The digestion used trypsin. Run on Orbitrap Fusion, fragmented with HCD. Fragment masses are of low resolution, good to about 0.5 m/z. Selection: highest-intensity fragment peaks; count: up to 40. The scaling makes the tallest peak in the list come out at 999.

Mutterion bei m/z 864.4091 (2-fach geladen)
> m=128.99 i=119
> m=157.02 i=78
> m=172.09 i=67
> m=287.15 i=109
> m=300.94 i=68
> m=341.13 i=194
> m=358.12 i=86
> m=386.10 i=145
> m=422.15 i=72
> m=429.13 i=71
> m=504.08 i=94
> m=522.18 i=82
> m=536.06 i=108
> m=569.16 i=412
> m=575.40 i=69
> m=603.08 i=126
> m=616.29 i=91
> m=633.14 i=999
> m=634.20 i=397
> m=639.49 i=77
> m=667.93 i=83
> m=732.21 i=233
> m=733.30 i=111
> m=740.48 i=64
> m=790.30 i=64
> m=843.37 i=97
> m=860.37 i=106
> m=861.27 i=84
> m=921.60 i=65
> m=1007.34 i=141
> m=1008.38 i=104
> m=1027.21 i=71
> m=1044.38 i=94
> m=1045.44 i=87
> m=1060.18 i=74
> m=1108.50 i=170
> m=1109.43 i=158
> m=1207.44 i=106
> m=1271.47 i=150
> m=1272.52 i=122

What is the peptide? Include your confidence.
VGNDAYTFQVPNM(ox)QK (confidence 99%)

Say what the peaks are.
128.99 → a2 or y1-H2O
157.02 → b2
358.12 → a4
386.10 → b4
422.15 → y3
429.13 → a5
504.08 → y8^2
536.06 → y4
603.08 → b6-NH3
633.14 → y5
634.20 → y5+i
732.21 → y6
733.30 → y6+i
843.37 → y7-NH3
860.37 → y7
1007.34 → y8
1008.38 → y8+i
1108.50 → y9
1271.47 → y10
1272.52 → y10+i

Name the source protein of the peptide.
Importin subunit alpha-1 (kpna2, P52171), residues 504 to 518 (shared; other genes: 1).

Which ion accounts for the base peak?
Peak at m/z 633.14, assigned y5: the last 5 residues (PNMQK), charge 1+.

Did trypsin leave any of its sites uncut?
None.

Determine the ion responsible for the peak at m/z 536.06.
The peak at m/z 536.06 comes from y4, that is, the last 4 residues (NMQK), charge 1+.